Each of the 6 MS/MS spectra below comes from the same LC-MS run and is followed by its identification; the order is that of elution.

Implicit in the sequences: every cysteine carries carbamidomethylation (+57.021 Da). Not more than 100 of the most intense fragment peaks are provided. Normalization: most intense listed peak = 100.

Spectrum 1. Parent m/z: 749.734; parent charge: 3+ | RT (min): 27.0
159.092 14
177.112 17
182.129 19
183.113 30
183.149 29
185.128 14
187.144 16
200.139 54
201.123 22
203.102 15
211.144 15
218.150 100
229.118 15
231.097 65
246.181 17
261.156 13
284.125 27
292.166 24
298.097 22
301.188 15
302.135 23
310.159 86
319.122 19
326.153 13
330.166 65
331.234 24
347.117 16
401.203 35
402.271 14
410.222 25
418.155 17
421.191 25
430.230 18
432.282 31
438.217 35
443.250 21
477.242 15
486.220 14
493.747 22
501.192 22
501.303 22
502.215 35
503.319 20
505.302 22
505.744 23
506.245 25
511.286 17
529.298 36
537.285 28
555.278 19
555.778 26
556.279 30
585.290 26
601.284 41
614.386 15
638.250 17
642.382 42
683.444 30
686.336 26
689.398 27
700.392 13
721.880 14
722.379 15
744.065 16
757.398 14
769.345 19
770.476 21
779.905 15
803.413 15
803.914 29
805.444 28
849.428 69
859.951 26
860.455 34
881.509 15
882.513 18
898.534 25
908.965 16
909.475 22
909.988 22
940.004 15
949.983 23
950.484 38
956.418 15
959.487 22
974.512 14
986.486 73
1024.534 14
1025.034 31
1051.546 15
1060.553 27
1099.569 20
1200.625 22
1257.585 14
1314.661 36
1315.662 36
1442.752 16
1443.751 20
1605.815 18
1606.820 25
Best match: KATEVIYKNTLHCWATIAK
Confidence in the match: 99%
Not ruled out: none in contention
Labelled peaks: y2 +AK 218.15; y3 +I 331.23; y4 +T 432.28; y5 +A 503.32; y6 +W 689.40; y7 +C 849.43; y8 +H 986.49; y8^2+ 493.75; y9 +L 1099.57; y10 +T 1200.63; y11 +N 1314.66; y12 +K 1442.75; y12^2+ 721.88; y13 +Y 1605.82; y13^2+ 803.41; y14^2+ +I 859.95; y17^2+ +TEV 1024.53; b2 +KA 200.14; b3 +T 301.19; b4 +E 430.23; b5 +V 529.30; b6 +I 642.38; b7 +Y 805.44; b13^2+ 779.91; y2-NH3 201.12; y18-NH3^2+ 1051.55; b2-H2O 182.13; b2-NH3 183.11; b5-H2O 511.29; b16-H2O^2+ 949.98; a5 501.30; a6 614.39; precursor-NH3^3+ 744.07; internal-ATE-H2O 284.13; internal-ATE 302.14; internal-TEV 330.17; internal-ATEV 401.20; internal-CWA 418.16; internal-TEVI 443.25; immonium W 159.09; y12^2+ isotope 722.38; y14^2+ isotope 860.46; b16-H2O^2+ isotope 950.48; y17^2+ isotope 1025.03; y11 isotope 1315.66; y12 isotope 1443.75; y13 isotope 1606.82

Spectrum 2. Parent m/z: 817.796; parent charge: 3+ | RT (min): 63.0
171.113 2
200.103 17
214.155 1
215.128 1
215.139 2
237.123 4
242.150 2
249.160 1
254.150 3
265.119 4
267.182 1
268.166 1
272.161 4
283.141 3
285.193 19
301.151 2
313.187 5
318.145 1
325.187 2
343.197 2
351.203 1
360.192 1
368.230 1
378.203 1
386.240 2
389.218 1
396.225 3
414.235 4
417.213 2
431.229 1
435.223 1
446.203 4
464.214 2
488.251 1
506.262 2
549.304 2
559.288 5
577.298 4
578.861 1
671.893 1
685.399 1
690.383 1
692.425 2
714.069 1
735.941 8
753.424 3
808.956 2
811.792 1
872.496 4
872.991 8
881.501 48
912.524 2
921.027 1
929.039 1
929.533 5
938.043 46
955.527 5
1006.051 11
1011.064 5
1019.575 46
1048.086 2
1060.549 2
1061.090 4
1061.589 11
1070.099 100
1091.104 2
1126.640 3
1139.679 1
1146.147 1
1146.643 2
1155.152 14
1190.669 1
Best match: AAGITYIQYSNIAARILRESLK
Confidence in the match: 90%
Not ruled out: none in contention
Labelled peaks: y10^2+ 578.86; y12^2+ +NI 692.43; y13^2+ +S 735.94; y15^2+ +QY 881.50; y16^2+ +I 938.04; y17^2+ +Y 1019.58; y18^2+ +T 1070.10; y19^2+ +I 1126.64; y20^2+ +G 1155.15; y21^2+ +A 1190.67; b3 +AAG 200.10; b4 +I 313.19; b5 +T 414.24; b6 +Y 577.30; b7 +I 690.38; y10-NH3 1139.68; y14-NH3^2+ 808.96; y15-H2O^2+ 872.50; y15-NH3^2+ 872.99; y16-H2O^2+ 929.04; y16-NH3^2+ 929.53; y17-NH3^2+ 1011.06; y18-H2O^2+ 1061.09; y18-NH3^2+ 1061.59; y20-H2O^2+ 1146.15; y20-NH3^2+ 1146.64; b5-H2O 396.23; b6-H2O 559.29; a4 285.19; a5 386.24; a6 549.30; precursor-H2O^3+ 811.79; internal-GI 171.11; internal-IQ-CO 214.16; internal-IT 215.14; internal-TY-CO 237.12; internal-IQ 242.15; internal-GIT-H2O 254.15; internal-TY 265.12; internal-GIT 272.16; internal-AGIT 343.20; internal-ITY-H2O 360.19; internal-ITY 378.20; internal-GITY 435.22; internal-TYIQ 506.26

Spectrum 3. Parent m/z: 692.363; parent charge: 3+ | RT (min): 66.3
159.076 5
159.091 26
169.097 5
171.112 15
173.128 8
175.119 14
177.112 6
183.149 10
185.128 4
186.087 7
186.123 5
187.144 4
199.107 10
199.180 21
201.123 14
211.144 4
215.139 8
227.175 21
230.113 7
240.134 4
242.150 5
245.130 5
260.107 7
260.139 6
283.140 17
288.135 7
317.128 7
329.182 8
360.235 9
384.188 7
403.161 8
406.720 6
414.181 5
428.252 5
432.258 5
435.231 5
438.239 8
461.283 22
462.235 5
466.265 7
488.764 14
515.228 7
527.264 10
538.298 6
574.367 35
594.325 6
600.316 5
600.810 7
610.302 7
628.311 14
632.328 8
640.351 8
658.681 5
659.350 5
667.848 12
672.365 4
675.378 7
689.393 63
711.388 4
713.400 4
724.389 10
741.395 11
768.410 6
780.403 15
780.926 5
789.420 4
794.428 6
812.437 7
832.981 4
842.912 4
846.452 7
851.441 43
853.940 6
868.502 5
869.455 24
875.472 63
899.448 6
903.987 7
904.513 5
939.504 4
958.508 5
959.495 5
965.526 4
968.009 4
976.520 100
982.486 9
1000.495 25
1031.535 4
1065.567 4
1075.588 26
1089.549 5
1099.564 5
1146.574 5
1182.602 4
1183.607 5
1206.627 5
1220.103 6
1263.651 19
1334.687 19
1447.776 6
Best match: TPGQMLIAGMVTWDLTGKR
Confidence in the match: 95%
Not ruled out: none in contention
Labelled peaks: y1 +R 175.12; y3 +GK 360.24; y4 +T 461.28; y5 +L 574.37; y6 +D 689.39; y7 +W 875.47; y7^2+ 438.24; y8 +T 976.52; y8^2+ 488.76; y9 +V 1075.59; y9^2+ 538.30; y10 +M 1206.63; y11 +G 1263.65; y11^2+ 632.33; y12 +A 1334.69; y12^2+ 667.85; y13 +I 1447.78; y13^2+ 724.39; y14^2+ +L 780.93; y15^2+ +M 846.45; y18^3+ +PGQ 658.68; b2 +TP 199.11; b4 +GQ 384.19; b5 +M 515.23; b6 +L 628.31; b7 +I 741.40; b8 +A 812.44; b9 +G 869.46; b10 +M 1000.50; b11 +V 1099.56; y6-NH3 672.37; y8-H2O 958.51; y8-NH3 959.50; b6-H2O 610.30; b8-H2O 794.43; b9-H2O 851.44; b10-H2O 982.49; b12-H2O 1182.60; a2 171.11; a6 600.32; a7 713.40; internal-TG 159.08; internal-VT-CO 173.13; internal-IA 185.13; internal-GQ 186.09; internal-GK 186.12; internal-LT-CO 187.14; internal-VT 201.12; internal-LT 215.14; internal-IAG 242.15; internal-ML 245.13; internal-QM 260.11; internal-TW-CO 260.14; internal-PGQ 283.14; internal-TW 288.14; internal-GQM 317.13; internal-TWD 403.16; internal-PGQM 414.18; internal-PGQML 527.26; internal-PGQMLI 640.35; immonium W 159.09; b12-H2O isotope 1183.61
Probably co-isolated: ILFPATGYM[Oxidation]TLAWQTFAK (3+), giving b2 227.18; y4 466.27; y5 594.33; y6 780.40; y9 1065.57

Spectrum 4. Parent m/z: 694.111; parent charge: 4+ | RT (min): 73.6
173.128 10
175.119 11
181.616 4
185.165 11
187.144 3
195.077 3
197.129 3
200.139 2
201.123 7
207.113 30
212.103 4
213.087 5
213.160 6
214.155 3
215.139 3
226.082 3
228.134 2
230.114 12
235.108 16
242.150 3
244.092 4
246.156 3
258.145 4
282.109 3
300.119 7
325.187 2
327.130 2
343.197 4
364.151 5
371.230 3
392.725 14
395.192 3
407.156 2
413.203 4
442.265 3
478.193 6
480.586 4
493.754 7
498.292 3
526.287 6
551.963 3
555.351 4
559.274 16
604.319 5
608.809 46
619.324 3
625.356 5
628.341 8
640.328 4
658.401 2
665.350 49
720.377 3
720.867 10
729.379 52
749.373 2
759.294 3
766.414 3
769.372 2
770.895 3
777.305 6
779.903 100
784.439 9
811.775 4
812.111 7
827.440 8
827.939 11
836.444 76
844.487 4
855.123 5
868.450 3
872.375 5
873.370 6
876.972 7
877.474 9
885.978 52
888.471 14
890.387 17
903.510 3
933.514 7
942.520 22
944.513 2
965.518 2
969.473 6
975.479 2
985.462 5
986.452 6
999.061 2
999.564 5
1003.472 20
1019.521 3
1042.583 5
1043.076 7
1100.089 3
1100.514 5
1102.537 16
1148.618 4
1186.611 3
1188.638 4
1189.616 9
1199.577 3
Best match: AYENPDSLLVLTQIVMSDRPVQER
Confidence in the match: 99%
Not ruled out: none in contention
Labelled peaks: y1 +R 175.12; y5 628.34; y6 +R 784.44; y6^2+ 392.73; y8^2+ +SD 493.75; y9^2+ +M 559.27; y10^2+ +V 608.81; y11^2+ +I 665.35; y12^2+ +Q 729.38; y13^2+ +T 779.90; y14^2+ +L 836.44; y15^2+ +V 885.98; y16^2+ +L 942.52; y17^2+ +L 999.06; y18^2+ +S 1042.58; y19^2+ +D 1100.09; y20^2+ +P 1148.62; b2 +AY 235.11; b3 +E 364.15; b4 +N 478.19; b7 +PDS 777.31; b8 +L 890.39; b9 +L 1003.47; b10 +V 1102.54; y8-NH3 969.47; y9-NH3 1100.51; y10-NH3 1199.58; y12-H2O^2+ 720.38; y12-NH3^2+ 720.87; y13-H2O^2+ 770.90; y14-H2O^2+ 827.44; y14-NH3^2+ 827.94; y15-H2O^2+ 876.97; y15-NH3^2+ 877.47; y16-H2O^2+ 933.51; b7-H2O 759.29; b8-H2O 872.38; b8-NH3 873.37; b9-H2O 985.46; b9-NH3 986.45; a2 207.11; a9 975.48; internal-SL-CO 173.13; internal-LV-CO 185.17; internal-LT-CO 187.14; internal-PV 197.13; internal-VQ-CO 200.14; internal-SL 201.12; internal-NP 212.10; internal-PD 213.09; internal-LV 213.16; internal-QI-CO 214.16; internal-LT 215.14; internal-EN-H2O 226.08; internal-VQ 228.13; internal-TQ 230.11; internal-QI 242.15; internal-EN 244.09; internal-PDS-H2O 282.11; internal-PDS 300.12; internal-PVQ 325.19; internal-NPD 327.13; internal-LTQ 343.20; internal-YEN 407.16; internal-PDSL 413.20; internal-VLTQ 442.27; internal-PDSLL 526.29; internal-PDSLLV 625.36; y17^2+ isotope 999.56; y18^2+ isotope 1043.08

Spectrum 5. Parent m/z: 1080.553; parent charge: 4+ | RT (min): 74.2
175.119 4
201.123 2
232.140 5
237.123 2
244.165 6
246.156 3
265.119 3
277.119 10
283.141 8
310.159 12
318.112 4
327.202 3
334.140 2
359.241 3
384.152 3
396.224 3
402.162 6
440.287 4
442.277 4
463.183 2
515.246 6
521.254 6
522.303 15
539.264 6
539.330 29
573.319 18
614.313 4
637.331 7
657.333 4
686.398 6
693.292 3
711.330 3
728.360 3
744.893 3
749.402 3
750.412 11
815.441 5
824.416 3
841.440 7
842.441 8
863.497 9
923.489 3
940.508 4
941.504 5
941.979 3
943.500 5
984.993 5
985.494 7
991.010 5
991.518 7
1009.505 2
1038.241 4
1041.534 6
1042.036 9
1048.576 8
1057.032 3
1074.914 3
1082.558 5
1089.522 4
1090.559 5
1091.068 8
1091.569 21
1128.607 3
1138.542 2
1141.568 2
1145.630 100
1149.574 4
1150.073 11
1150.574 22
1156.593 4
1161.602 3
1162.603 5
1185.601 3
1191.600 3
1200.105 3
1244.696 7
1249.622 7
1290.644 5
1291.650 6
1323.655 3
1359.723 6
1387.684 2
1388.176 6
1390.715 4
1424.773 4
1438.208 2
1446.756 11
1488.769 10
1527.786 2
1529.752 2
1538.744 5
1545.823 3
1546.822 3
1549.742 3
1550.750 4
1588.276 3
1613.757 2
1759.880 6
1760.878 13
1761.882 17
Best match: LSPNTQKCLKEDIQANQLVMGEFEVSDVPGQIIDYIAR
Confidence in the match: 99%
Not ruled out: none in contention
Labelled peaks: y1 +R 175.12; y2 +A 246.16; y3 +I 359.24; y4 +Y 522.30; y5 +D 637.33; y6 +I 750.41; y7 +I 863.50; y9 +GQ 1048.58; y10 +P 1145.63; y10^2+ 573.32; y11 +V 1244.70; y12 +D 1359.72; y13 +S 1446.76; y14 +V 1545.82; b2 +LS 201.12; b13 1527.79; b16^3+ +QAN 614.31; b17^2+ +Q 984.99; b18^2+ +L 1041.53; b19^2+ +V 1091.07; b20^2+ +M 1156.59; b22^2+ +GE 1249.62; b24^2+ +FE 1387.68; y10-NH3 1128.61; y24-H2O^2+ 1323.66; y25-NH3^2+ 1388.18; b19-NH3^2+ 1082.56; internal-EF 277.12; internal-PGQ 283.14; internal-MGE 318.11; internal-GEF 334.14; internal-PGQI 396.22; internal-GEFE 463.18; b17^2+ isotope 985.49; b18^2+ isotope 1042.04; y14 isotope 1546.82

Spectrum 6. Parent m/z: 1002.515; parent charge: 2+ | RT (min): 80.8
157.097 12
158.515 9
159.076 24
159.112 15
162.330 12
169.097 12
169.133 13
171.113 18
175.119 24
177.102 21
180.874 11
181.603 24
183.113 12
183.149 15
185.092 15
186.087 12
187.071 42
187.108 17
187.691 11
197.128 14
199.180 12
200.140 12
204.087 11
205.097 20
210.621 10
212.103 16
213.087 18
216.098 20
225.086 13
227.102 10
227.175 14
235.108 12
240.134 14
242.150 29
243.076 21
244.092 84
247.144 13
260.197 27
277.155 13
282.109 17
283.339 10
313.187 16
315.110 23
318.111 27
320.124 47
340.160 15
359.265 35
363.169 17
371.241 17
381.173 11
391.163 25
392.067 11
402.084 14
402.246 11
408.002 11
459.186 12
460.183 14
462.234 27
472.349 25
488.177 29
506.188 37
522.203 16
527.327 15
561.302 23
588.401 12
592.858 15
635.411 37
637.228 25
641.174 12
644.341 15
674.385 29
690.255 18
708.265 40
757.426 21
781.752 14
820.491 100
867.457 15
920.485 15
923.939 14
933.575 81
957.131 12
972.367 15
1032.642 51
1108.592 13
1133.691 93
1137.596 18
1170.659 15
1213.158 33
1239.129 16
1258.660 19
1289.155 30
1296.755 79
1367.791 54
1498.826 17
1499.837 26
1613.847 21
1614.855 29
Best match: DAGFDMAYTVLGQYLVLK
Confidence in the match: 99%
Not ruled out: none in contention
Labelled peaks: y2 +LK 260.20; y3 +V 359.27; y4 +L 472.35; y5 +Y 635.41; y7 +GQ 820.49; y8 +L 933.58; y9 +V 1032.64; y10 +T 1133.69; y11 +Y 1296.76; y12 +A 1367.79; y13 +M 1498.83; y14 +D 1613.85; b2 +DA 187.07; b3 +G 244.09; b4 +F 391.16; b5 +D 506.19; b6 +M 637.23; b7 +A 708.27; b9 +YT 972.37; b5-H2O 488.18; b7-H2O 690.26; a2 159.08; a3 216.10; a4 363.17; internal-LG 171.11; internal-GF-CO 177.10; internal-GQ 186.09; internal-GF 205.10; internal-AY 235.11; internal-YL 277.16; internal-DMA 318.11; internal-GFD 320.12; internal-LGQY 462.23; y13 isotope 1499.84; y14 isotope 1614.86

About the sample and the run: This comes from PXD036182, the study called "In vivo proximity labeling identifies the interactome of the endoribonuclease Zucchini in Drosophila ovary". Material from Drosophila melanogaster was analysed. Experimental condition: material: ovary; genotype: transgenic Zucchini-TurboID; treatment: bait: Zucchini-TurboID; extract: streptavidin-enriched biotinylated peptides. The proteins had been digested by trypsin. For these measurements the instrument was Orbitrap Eclipse and fragmentation was done by HCD.